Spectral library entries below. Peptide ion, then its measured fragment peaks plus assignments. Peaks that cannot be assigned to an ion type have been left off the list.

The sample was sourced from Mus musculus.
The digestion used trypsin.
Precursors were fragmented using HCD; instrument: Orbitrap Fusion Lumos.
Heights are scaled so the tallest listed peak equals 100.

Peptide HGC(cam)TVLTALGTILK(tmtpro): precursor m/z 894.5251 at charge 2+
[1332.879]=5.8 <y10>
[1233.814]=25.7 <y9>
[1224.641]=5.7 <b12>
[1215.803]=6.5 <y9-H2O>
[1206.629]=8.8 <b12-H2O>
[1120.725]=38.1 <y8>
[1111.557]=8.2 <b11>
[1102.714]=6.2 <y8-H2O>
[1093.545]=9.1 <b11-H2O>
[1019.681]=30.1 <y7>
[1010.514]=6.1 <b10>
[953.490]=23.1 <b9>
[948.642]=34.8 <y6>
[935.482]=5.6 <b9-H2O>
[925.496]=8.9 <a9>
[885.521]=11.3 <precursor-H2O²⁺>
[840.404]=32.6 <b8>
[835.558]=70.1 <y5>
[822.393]=24.4 <b8-H2O>
[817.549]=7.6 <y5-H2O>
[812.410]=11.6 <a8>
[778.535]=21.2 <y4>
[769.367]=14.3 <b7>
[751.356]=20.8 <b7-H2O>
[741.372]=5.1 <a7>
[677.489]=29.3 <y3>
[668.318]=42.3 <b6>
[650.305]=11.3 <b6-H2O>
[640.325]=16.5 <a6>
[564.404]=72.3 <y2>
[555.235]=46.3 <b5>
[537.225]=37.8 <b5-H2O>
[527.240]=29.8 <a5>
[456.166]=25.6 <b4>
[451.320]=100.0 <y1>
[438.155]=27.4 <b4-H2O>
[428.171]=7.6 <a4>
[418.175]=6.8 <int GC(cam)TV>
[361.154]=4.7 <int C(cam)TV>
[355.119]=23.3 <b3>
[343.144]=6.2 <int C(cam)TV-H2O>
[337.109]=11.9 <b3-H2O>
[319.107]=5.3 <int GC(cam)T>
[305.215]=23.1 <cleaved tag>
[301.097]=9.3 <int GC(cam)T-H2O>
[218.059]=5.2 <int GC(cam)>
[215.139]=4.6 <int LT>
[201.123]=4.7 <int TV>
[195.088]=64.9 <b2>
[167.092]=8.8 <a2>
[110.071]=41.1 <H immonium>
Chance of being right: 0.99

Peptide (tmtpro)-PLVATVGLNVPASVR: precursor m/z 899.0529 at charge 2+
[1395.829]=19.3 <y14>
[1282.749]=39.6 <y13>
[1183.681]=100.0 <y12>
[1112.647]=35.6 <y11>
[1011.594]=24.6 <y10>
[994.575]=8.6 <y10-NH3>
[942.594]=16.9 <b7>
[912.527]=40.7 <y9>
[885.575]=16.8 <b6>
[867.560]=10.0 <b6-H2O>
[786.505]=16.7 <b5>
[768.491]=8.5 <b5-H2O>
[742.418]=12.8 <y7>
[725.396]=10.3 <y7-NH3>
[685.457]=33.8 <b4>
[628.378]=14.0 <y6>
[614.422]=61.8 <b3>
[586.424]=27.0 <a3>
[529.311]=39.2 <y5>
[515.353]=84.3 <b2>
[512.284]=26.4 <y5-NH3>
[487.357]=32.1 <a2>
[305.215]=59.9 <cleaved tag>
[175.119]=27.8 <y1>
[169.097]=6.8 <int PA>
[112.087]=5.6 <R-NH3 immonium>
Chance of being right: 0.99